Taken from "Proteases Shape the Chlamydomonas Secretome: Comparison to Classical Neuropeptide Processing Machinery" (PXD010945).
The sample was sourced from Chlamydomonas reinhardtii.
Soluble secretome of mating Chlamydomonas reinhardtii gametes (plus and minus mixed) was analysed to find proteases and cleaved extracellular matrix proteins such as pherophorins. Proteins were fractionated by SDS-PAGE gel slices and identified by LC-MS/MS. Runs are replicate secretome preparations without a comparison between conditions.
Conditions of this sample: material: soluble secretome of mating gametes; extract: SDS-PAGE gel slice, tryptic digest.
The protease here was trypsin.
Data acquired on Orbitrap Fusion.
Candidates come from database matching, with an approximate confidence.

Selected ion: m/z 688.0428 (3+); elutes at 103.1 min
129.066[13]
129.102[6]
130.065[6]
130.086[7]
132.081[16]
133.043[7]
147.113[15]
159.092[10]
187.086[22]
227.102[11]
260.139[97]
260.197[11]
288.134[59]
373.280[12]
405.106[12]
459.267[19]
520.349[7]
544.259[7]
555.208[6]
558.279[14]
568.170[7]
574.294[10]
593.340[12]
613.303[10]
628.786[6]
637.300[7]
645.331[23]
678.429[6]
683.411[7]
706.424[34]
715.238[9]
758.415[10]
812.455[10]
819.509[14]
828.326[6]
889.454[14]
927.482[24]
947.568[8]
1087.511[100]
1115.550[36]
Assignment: IHTLAGLIQPEMLADGQVR (99%)
Formula: C90H152N26O27S
Monoisotopic mass: 2061.1041 Da
Explained intensity: 30%
Bond coverage: 9 of 18
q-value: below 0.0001
Protein match: diaminopimelate epimerase (CHLRE_05g237400v5, A0A2K3DT07)
Residues: 132-150
Fragment ions:
129.066[13] <unknown>
129.102[6] <unknown>
130.065[6] <unknown>
130.086[7] <unknown>
132.081[16] <unknown>
133.043[7] <unknown>
147.113[15] <unknown>
159.092[10] <unknown>
187.086[22] <unknown>
227.102[11] <unknown>
260.139[97] <unknown>
260.197[11] <unknown>
288.134[59] <unknown>
373.280[12] <unknown>
405.106[12] <unknown>
459.267[19] <y4>
520.349[7] <unknown>
544.259[7] <unknown>
555.208[6] <unknown>
558.279[14] <y10^2>
568.170[7] <unknown>
574.294[10] <y5>
593.340[12] <b6>
613.303[10] <y11-18^2>
628.786[6] <unknown>
637.300[7] <unknown>
645.331[23] <y6>
678.429[6] <a7>
683.411[7] <unknown>
706.424[34] <b7>
715.238[9] <unknown>
758.415[10] <y7>
812.455[10] <unknown>
819.509[14] <b8>
828.326[6] <unknown>
889.454[14] <y8>
927.482[24] <unknown>
947.568[8] <b9>
1087.511[100] <unknown>
1115.550[36] <y10>